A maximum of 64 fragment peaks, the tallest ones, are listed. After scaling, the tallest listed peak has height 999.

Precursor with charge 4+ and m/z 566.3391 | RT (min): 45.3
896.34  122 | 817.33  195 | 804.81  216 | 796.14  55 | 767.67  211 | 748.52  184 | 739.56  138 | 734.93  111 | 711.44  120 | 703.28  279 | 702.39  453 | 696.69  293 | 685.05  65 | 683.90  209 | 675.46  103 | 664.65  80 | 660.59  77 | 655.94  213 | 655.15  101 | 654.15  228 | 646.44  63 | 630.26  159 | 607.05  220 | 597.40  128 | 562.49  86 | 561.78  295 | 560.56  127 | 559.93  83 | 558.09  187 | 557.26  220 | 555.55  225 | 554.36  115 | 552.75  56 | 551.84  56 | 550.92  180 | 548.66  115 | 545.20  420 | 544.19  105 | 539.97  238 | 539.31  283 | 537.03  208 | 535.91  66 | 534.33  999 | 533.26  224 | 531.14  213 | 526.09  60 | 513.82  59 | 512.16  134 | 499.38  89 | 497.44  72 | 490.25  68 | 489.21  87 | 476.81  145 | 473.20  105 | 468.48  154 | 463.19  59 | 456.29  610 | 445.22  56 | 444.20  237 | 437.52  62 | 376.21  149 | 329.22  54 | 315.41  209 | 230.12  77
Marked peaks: 376.21 = y3 | 473.20 = y4 | 476.81 = y8++ | 683.90 = y10++ | 456.29 = y10+++ | 748.52 = y11++ | 804.81 = y12++ | 444.20 = b2 | 896.34 = b6 | 817.33 = b11++ | 646.44 = y9-H2O++ | 445.22 = b2 isotope
Hits: {"[+229.1629]-TLPILEGK[+229.1629]PPERPSNR": "99%"}
Modifications: a TMT 6/10/11-plex tag on the N-terminus and a TMT 6/10/11-plex tag on K8; Precursor error: +0.5 ppm; Explained intensity: 21%; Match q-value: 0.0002; Protein: Splicing factor, suppressor of white-apricot homolog (Sfswap, Q3USH5); Position in protein: 726-741; Protein's organism: Mus musculus

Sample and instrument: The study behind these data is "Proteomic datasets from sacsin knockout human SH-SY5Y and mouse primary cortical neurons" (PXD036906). The sample was sourced from Mus musculus. Proteins were subjected to digestion with trypsin. Dissociation method: CID. Fragments were measured at unit resolution, so match them within 0.5 m/z.